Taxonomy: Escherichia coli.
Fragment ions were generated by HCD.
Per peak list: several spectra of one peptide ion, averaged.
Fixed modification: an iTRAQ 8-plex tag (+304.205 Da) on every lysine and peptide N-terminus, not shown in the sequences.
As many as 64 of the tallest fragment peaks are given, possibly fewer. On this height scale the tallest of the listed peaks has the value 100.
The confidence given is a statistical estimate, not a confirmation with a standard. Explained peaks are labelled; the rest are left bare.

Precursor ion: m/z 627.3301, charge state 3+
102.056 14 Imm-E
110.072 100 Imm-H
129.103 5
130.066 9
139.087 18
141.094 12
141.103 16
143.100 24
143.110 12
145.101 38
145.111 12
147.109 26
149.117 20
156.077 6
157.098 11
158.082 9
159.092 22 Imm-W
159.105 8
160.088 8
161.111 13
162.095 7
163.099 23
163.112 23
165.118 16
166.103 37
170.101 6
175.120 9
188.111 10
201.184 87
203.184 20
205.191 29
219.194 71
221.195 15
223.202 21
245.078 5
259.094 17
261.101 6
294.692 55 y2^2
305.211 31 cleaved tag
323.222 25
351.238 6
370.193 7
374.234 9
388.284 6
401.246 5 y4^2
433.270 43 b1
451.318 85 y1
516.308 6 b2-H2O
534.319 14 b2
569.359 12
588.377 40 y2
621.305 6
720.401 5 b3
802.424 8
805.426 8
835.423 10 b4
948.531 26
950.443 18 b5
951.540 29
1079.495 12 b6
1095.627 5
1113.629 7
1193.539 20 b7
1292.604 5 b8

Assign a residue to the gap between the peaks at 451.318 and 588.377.
Taking the difference yields 137.059, in agreement with histidine (H), residue mass 137.059.

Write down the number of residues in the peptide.
10 residues.

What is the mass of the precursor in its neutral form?
First m/z − 1.00728, then × 3: 1878.968 Da.

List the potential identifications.
QTWDDENVHK
Posterior probability: 99%
Not ruled out: none

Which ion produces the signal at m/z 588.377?
m/z: 588.377 | Ion: y2 | Description: the last 2 residues (HK), charge 1+

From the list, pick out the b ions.
b1, b2, b3, b4, b5, b6, b7 and b8.